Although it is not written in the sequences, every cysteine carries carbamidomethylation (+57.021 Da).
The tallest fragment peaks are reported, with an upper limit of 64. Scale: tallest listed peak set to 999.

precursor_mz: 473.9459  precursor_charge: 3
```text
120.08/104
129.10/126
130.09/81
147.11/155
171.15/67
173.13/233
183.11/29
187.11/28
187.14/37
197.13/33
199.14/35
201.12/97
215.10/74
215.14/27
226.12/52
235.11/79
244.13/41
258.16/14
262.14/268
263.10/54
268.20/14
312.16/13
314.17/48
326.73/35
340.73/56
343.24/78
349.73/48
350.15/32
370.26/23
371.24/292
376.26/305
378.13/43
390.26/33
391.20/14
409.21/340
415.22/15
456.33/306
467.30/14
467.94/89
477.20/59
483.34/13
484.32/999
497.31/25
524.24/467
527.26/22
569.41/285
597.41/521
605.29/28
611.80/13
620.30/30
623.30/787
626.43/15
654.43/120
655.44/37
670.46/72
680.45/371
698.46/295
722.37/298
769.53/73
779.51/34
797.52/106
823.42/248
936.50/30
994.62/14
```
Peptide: RTLLLTVVDFDK
Match confidence: 99%
Mods: none; Monoisotopic mass: 1418.8133 Da; Mass error: +1.8 ppm; Bonds covered: 10 of 11; Species: Homo sapiens; Residues whose order the peaks leave open: R1-T2
Assignments:
imm. F	120.08
y1-18	129.10
y1-17	130.09
y1	147.11
internal VV-28	171.15
internal TV-28	173.13
internal TV-18	183.11
internal VD-28	187.11
internal TL-28	187.14
internal TL-18	197.13
internal VV	199.14
internal TV	201.12
internal VD	215.10
internal TL	215.14
internal DF-28	235.11
y2-18	244.13
b2	258.16
y2	262.14
internal DF	263.10
y5^2+	312.16
internal VVD	314.17
b6-18^2+	340.73
a3	343.24
b6^2+	349.73
b3	371.24
internal DFD	378.13
b7-18^2+	390.26
y3-18	391.20
y3	409.21
internal TVVD	415.22
a4	456.33
b4-17	467.30
precursor-18^3+	467.94
internal VDFD	477.20
b4	484.32
b9-18^2+	497.31
y4	524.24
a5	569.41
b5	597.41
y5-18	605.29
y5	623.30
a6	670.46
b6-18	680.45
b6	698.46
y6	722.37
a7	769.53
b7-18	779.51
b7	797.52
y7	823.42
y8	936.50

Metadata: Source species: Homo sapiens. The digesting enzyme was trypsin. Fragmentation mode: HCD.